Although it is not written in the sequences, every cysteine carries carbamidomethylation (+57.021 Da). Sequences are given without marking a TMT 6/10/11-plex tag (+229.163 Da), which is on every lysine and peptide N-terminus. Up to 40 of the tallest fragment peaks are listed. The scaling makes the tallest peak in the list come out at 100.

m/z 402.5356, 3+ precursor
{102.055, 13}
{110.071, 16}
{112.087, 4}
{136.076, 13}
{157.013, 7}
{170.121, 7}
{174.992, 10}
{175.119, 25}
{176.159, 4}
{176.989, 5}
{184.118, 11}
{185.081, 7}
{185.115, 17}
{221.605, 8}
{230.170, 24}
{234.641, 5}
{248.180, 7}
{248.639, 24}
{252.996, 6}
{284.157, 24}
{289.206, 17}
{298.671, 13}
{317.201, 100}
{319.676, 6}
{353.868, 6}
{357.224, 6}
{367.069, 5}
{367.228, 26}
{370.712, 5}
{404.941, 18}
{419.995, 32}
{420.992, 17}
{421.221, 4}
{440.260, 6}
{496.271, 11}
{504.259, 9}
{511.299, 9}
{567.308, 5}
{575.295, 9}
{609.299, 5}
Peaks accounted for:
175.12 → y1 +R
421.22 → y3 +M[Oxidation]V
367.23 → b1 +H
184.12 → b1 2+
496.27 → b2 +E
248.64 → b2 2+
567.31 → b3 +A
284.16 → b3 2+
319.68 → b4 2+ +A
357.22 → y3-CH4SO
504.26 → y4-CH4SO
575.30 → y5-CH4SO
102.06 → E immonium
110.07 → H immonium
112.09 → R-NH3 immonium
230.17 → tag ion
Call: HEAAM[Oxidation]M[Oxidation]VR
Certainty: probable
Runners-up: none in contention
Error: -3.8 ppm; Share of listed intensity explained: 40%; Backbone bonds with an ion: 6 of 7; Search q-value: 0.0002; Organism: Oceanidesulfovibrio marinus

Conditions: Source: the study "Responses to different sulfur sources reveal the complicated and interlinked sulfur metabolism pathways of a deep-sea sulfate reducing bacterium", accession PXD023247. Species sampled: Oceanidesulfovibrio marinus. Cells lysed by sonication in 8 M urea; reduced, alkylated, trypsin digested; TMT labelled, pooled; high-pH reverse-phase fractionation; nanoLC-MS/MS on Q Exactive Plus, NSI positive mode, data-dependent acquisition. Recorded for this sample: run type: fraction series; strain: CS1; material: cells. The proteins underwent trypsin digestion. Fragmentation by HCD; spectra measured on Q Exactive Plus.